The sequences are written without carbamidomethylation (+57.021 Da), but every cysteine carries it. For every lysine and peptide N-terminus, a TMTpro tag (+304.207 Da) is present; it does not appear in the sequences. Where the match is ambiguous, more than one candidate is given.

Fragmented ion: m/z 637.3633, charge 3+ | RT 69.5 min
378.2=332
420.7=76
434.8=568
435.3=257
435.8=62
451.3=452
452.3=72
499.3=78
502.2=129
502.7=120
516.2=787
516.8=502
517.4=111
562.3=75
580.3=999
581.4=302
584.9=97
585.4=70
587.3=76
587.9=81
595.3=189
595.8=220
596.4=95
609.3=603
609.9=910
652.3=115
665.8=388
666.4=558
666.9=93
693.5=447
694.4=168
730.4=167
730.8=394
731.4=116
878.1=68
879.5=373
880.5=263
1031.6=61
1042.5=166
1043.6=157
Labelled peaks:
580.3: y_2
516.2: b_6++
609.3: b_7++ or b_3-H2O
434.8: b_5++
451.3: y_1
693.5: y_3
730.8: b_9++
665.8: b_8++
879.5: y_4
378.2: b_4++
581.4: y_2 M+1
880.5: y_4 M+1
694.4: y_3 M+1
1042.5: y_5
499.3: b_2
562.3: y_2-H2O
452.3: y_1 M+1
1031.6: b_6
Potential peptides:
1. GHQQLYWIEK (high)
Theoretical neutral mass: 1909.0707 Da; Error: -1.4 ppm; Source protein: SPOR domain-containing protein (KY5_5189, A0A291QFB3); Organism: Streptomyces formicae; Order not shown by the fragments: G1-H2

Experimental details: The sample is from Streptomyces formicae. Experimental condition: material: whole-cell biomass; medium: SFM agar; time: 5 days growth. Digestion was done with trypsin. Instrument: Orbitrap Eclipse (fragmentation by CID). Expect fragment mass errors of up to 0.5 m/z.